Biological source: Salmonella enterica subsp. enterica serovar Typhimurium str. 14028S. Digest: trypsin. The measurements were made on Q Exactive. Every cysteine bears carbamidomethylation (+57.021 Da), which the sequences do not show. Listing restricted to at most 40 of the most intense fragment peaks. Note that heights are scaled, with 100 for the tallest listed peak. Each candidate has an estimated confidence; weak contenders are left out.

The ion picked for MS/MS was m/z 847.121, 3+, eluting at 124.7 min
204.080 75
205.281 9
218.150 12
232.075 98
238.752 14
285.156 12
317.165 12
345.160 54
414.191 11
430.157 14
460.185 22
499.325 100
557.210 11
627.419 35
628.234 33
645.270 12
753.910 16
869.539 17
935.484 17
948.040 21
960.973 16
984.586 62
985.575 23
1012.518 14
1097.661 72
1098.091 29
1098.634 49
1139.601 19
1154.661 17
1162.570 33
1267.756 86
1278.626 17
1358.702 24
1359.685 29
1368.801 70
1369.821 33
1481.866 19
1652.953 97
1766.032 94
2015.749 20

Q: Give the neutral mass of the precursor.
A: Multiplying (m/z − 1.00728) by 3 gives a neutral mass of 2538.341 Da.

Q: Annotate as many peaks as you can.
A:
y(2) +AK: 218.150
y(5) +PAI: 499.325
y(6) +K: 627.419
y(8) +EI: 869.539
y(9) +D: 984.586
y(10) +L: 1097.661
y(12) +GL: 1267.756
y(13) +T: 1368.801
y(14) +L: 1481.866
y(16) +GN: 1652.953
y(17) +L: 1766.032
y(18)^2 +E: 948.040
y(21)^2 +DNA: 1098.091
y(22)^2 +I: 1154.661
b(2) +CA: 232.075
b(3) +I: 345.160
b(4) +D: 460.185
b(6) +NA: 645.270
b(5)-17: 557.210
b(6)-17: 628.234
b(19)-17^2: 1012.518
a(2): 204.080
a(3): 317.165
int(LGN): 285.156
int(DNAE): 430.157

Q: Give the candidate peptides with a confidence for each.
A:
1. CAIDNAELGNLTGLLDEIKPAIAK 0.99

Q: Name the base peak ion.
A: It is y(5) at m/z 499.325: the last 5 residues (PAIAK), charge 1+.

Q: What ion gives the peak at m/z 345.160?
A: The ion b(3) gives the peak at m/z 345.160; it corresponds to the first 3 residues (CAI), charge 1+.